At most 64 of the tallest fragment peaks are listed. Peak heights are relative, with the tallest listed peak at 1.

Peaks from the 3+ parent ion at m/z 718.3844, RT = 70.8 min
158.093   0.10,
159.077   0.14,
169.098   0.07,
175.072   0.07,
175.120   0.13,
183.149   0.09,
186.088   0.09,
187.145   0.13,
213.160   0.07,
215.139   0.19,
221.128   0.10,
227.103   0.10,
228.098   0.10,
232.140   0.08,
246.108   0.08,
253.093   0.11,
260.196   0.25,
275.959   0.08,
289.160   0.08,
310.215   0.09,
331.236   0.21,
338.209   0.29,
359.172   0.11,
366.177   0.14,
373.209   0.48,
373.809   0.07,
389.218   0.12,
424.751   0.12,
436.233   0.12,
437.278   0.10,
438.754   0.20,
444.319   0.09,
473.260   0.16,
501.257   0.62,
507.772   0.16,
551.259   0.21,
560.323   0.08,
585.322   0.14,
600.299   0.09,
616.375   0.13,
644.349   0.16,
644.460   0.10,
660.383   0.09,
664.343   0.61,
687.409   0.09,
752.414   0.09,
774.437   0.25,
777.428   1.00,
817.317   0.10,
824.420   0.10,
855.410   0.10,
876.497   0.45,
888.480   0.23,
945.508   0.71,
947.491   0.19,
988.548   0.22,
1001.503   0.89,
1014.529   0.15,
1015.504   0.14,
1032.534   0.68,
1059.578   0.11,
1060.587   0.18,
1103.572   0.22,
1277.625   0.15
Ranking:
  NAIHDILVSSASGNSNELALK, 99%
PTMs: none | Elemental formula: C91H153N27O33 | Bonds covered: 15 of 20 | Protein match: cAMP-dependent protein kinase inhibitor alpha (Pkia, P63248) | Location: 21-41 | Measured neutral mass: 2152.131 Da
Peak assignments:
  158.093 a2
  159.077 int(SA)
  175.072 int(SS)
  186.088 b2
  213.160 int(LV)
  228.098 int(SSA-H2O)
  246.108 int(SSA)
  253.093 int(HD)
  260.196 y2
  331.236 y3
  366.177 int(IHD)
  389.218 b7 2+
  436.233 b4
  438.754 b8 2+
  444.319 y4
  473.260 y9 2+
  507.772 y10-H2O 2+
  551.259 b5
  664.343 b6
  687.409 y6
  774.437 y7
  777.428 b7
  855.410 b17 2+
  876.497 b8
  888.480 y8
  945.508 y9
  1014.529 y10-H2O
  1015.504 y10-NH3
  1032.534 y10
  1103.572 y11
  1277.625 y13

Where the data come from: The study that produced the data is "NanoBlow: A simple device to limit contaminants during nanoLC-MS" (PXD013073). The sample was obtained from Mus musculus. Protease for the digest: trypsin. Fragmentation was carried out by HCD, with Q Exactive as the instrument.